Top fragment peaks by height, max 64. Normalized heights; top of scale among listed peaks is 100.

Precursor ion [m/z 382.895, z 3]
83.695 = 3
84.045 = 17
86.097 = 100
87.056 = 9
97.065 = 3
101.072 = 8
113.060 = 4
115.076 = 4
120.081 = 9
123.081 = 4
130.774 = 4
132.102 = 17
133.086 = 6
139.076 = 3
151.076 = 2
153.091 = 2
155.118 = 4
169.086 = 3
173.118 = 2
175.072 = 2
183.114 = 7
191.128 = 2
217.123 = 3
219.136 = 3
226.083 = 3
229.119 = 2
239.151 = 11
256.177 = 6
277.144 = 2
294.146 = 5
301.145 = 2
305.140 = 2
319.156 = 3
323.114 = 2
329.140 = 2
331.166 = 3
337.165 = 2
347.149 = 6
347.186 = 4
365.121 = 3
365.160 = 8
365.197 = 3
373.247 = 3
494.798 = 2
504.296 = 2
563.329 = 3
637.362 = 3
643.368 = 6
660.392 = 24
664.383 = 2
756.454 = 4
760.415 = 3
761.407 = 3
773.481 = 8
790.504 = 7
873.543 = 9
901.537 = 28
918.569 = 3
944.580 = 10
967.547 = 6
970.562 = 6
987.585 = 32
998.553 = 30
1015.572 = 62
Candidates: {"VRFTRIQNL": 0.99}
PTMs: none
Calculated monoisotopic mass: 1145.6669 Da
Explained intensity: 71%
Bond coverage: 6 of 8
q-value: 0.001
Protein match: Zinc finger and BTB domain-containing protein 44 (ZBTB44, Q8NCP5)
Species: Homo sapiens
Measured neutral mass: 1145.663 Da
Order not fixed by the main ion series: V1-R2, F3-T4
Peaks accounted for:
m/z 132.102: y1+
m/z 256.177: b2+
m/z 504.296: b4+
m/z 660.392: b5+
m/z 773.481: b6+
m/z 901.537: b7+
m/z 1015.572: b8+
m/z 229.119: y2-NH3+
m/z 239.151: b2-NH3+
m/z 120.081: b2-NH3++
m/z 643.368: b5-NH3+
m/z 756.454: b6-NH3+
m/z 998.553: b8-NH3+
m/z 873.543: a7+
m/z 987.585: a8+
m/z 84.045: imm Q-NH3
m/z 86.097: imm L/I
m/z 87.056: imm N
m/z 101.072: imm Q

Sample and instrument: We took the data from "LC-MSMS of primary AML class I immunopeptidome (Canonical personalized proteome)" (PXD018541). The sample was prepared from Homo sapiens. Experimental condition: material: leukemic blasts; clinical group: acute myeloid leukemia; extract: MHC class I peptides. No protease digestion was performed before the peptides were measured. These spectra were measured on Q Exactive HF.